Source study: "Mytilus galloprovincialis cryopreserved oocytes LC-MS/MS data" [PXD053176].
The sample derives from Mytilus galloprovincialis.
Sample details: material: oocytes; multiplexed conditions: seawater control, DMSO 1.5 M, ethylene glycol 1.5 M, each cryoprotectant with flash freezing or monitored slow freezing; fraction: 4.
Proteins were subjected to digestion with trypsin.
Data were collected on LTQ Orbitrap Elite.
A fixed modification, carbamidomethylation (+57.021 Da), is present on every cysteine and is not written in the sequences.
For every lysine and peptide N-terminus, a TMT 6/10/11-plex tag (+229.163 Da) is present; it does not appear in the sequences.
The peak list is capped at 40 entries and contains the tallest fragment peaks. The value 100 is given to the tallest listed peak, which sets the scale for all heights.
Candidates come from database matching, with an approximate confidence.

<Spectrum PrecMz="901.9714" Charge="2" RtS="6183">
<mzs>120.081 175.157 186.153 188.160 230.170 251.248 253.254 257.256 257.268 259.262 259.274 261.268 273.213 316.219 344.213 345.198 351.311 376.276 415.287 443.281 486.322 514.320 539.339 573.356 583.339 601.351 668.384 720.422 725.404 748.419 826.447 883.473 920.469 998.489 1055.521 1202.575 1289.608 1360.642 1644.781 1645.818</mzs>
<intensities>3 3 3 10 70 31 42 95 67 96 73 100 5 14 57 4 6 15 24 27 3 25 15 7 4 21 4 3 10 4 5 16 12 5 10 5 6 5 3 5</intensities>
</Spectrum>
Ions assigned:
  376.28 y1 +K
  539.34 y2 +Y
  668.38 y3 +E
  725.40 y4 +G
  826.45 y5 +T
  883.47 y6 +G
  1055.52 y8 +GD
  344.21 b1 +N
  443.28 b2 +V
  514.32 b3 +A
  601.35 b4 +S
  748.42 b5 +F
  920.47 b7 +GD
  583.34 b4-H2O
  316.22 a1
  415.29 a2
  486.32 a3
  573.36 a4
  720.42 a5
  120.08 imm. F
  230.17 whole tag
Shortlist:
#1 NVASFGDGTGEYK (99%)
Theoretical neutral mass: 1801.9252 Da | Precursor error: +1.7 ppm | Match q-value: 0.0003 | Measured neutral mass: 1801.928 Da